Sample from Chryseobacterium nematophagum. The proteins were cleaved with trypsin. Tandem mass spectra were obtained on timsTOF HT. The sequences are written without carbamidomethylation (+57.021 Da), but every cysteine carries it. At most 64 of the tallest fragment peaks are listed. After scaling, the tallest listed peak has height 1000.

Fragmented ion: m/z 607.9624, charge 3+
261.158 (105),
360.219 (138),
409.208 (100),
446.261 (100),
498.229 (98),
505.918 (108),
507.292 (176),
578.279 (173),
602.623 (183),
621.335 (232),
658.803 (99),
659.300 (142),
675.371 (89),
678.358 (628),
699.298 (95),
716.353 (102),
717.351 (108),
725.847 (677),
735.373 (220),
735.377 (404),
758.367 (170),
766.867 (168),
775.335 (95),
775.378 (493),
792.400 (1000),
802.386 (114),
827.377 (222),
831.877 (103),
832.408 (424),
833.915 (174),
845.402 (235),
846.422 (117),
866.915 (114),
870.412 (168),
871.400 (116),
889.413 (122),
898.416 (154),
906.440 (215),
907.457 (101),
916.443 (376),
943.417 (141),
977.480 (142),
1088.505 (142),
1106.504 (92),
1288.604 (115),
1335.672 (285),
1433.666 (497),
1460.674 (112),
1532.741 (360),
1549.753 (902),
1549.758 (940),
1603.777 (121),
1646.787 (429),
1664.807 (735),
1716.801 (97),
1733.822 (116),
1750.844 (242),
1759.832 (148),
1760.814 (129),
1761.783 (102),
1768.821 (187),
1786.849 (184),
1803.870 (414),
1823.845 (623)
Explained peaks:
261.16 y2 +NK
360.22 y3 +V
507.29 y4 +F
621.34 y5 +N
678.36 y6 +G
735.38 y7 +G
792.40 y8 +G
906.44 y9 +N
977.48 y10 +A
1106.50 y11 +E
1335.67 y13 +KT
725.85 y14(2+) +D
1549.76 y15 +V
775.38 y15(2+)
832.41 y16(2+) +N
1750.84 y17 +S
716.35 b7
845.40 b8 +E
916.44 b9 +A
889.41 y9-NH3
1088.51 y11-H2O
1433.67 y14-NH3
717.35 y14-NH3(2+)
1532.74 y15-NH3
766.87 y15-NH3(2+)
1646.79 y16-NH3
1733.82 y17-NH3
866.92 y17-H2O(2+)
827.38 b8-H2O
898.42 b9-H2O
Top hit: ASNVDKTEANGGGNFVNK
Assignment confidence: firm, 99%
Formula: C75H120N24O29
Backbone bonds with an ion: 15 of 17
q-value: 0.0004
Protein: T9SS C-terminal target domain-containing protein (D1632_04700, A0A3M7LCL1)
Position in protein: 75-92
Stretches of unproven order: K6-T7, N17-K18